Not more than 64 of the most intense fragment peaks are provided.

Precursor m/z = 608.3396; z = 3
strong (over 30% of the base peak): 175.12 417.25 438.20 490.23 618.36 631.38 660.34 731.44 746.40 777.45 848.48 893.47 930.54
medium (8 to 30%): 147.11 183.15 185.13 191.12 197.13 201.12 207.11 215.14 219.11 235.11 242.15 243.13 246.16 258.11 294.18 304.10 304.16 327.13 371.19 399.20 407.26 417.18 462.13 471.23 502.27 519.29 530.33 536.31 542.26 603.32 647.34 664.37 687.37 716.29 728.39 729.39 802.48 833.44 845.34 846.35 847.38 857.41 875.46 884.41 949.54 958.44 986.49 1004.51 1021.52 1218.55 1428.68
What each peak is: 175.12 [y1 +R], 304.16 [y2 +E], 417.25 [y3 +L], 530.33 [y4 +I], 631.38 [y5 +T], 746.40 [y6 +D], 893.47 [y7 +F], 1021.52 [y8 +Q], 519.29 [b4], 618.36 [b5 +V], 731.44 [b6 +L], 802.48 [b7 +A], 930.54 [b8 +Q], 647.34 [b11^2+ +FDT], 728.39 [y6-H2O], 729.39 [y6-NH3], 875.46 [y7-H2O], 1004.51 [y8-NH3], 502.27 [b4-NH3], 185.13 [int(LA)], 197.13 [int(TI-H2O)], 215.14 [int(TI)], 243.13 [int(LE)]
Sequence: KLNYVLAQFDTILER
Chance of being right: 0.99
Calculated mass: 1821.9989 Da | Error: -1.0 ppm | Cleavages seen: 11 of 14 | Protein: Glutathione S-transferase unclassified 1 (g.19215, A0A1B6GPJ0) | Precursor neutral mass: 1821.997 Da | Order taken from the database: K1-Y4

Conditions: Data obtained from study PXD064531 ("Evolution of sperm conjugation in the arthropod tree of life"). Sample conditions: organism: Cuerna striata; material: spermatostyles (pooled from several males); extract: SDS-PAGE gel slice, in-gel tryptic digest; fraction: gel slice 3. Proteins were proteolysed with trypsin. Instrument | Orbitrap Fusion Lumos.